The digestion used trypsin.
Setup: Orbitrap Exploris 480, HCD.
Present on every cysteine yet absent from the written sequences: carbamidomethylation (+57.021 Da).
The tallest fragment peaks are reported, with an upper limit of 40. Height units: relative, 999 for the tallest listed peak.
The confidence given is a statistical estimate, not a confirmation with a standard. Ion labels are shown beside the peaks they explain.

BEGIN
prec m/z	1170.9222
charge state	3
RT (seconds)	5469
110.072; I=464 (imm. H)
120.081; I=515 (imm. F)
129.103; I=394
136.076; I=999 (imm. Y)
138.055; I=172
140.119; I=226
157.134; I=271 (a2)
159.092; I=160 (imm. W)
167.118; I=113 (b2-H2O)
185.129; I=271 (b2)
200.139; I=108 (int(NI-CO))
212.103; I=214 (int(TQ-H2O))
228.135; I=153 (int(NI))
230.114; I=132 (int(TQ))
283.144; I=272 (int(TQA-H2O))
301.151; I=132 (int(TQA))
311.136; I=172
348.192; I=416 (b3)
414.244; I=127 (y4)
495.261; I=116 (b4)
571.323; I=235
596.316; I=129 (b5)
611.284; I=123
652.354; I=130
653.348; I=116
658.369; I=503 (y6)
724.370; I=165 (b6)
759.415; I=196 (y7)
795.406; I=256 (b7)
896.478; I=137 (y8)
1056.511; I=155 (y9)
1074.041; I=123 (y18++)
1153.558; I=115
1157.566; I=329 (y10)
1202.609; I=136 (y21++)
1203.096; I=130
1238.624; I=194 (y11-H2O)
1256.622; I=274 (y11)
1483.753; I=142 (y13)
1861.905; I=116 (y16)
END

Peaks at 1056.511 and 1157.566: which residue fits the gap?
Gap 101.055: threonine (T), residue mass 101.048.

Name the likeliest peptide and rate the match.
AIYFTQALQAGTVWVNTYNIVTCHTPFGGFK[Label:13C(6)]
Confidence: firm

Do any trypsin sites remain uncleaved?
It has none.